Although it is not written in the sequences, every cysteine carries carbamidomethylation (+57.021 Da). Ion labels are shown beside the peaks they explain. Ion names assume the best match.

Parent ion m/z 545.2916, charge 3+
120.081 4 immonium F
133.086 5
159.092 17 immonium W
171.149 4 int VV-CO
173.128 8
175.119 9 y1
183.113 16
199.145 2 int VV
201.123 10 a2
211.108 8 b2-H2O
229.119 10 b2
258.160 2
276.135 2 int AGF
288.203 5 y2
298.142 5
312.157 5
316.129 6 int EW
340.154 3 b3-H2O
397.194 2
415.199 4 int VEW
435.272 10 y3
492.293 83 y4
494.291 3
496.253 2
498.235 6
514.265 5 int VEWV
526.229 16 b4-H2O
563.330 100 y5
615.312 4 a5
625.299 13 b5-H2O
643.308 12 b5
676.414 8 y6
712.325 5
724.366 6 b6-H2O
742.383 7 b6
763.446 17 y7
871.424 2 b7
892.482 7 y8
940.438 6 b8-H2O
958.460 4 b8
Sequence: EVEWVVESIAGFLR
Estimated probability: 0.99
Modifications: none
Elemental formula: C76H116N18O22
Mass error: +1.1 ppm
Intensity explained: 87%
Cleavages seen: 10 of 13
Species: Homo sapiens

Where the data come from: The sample analysed here came from Homo sapiens. Note that fragmentation was by HCD.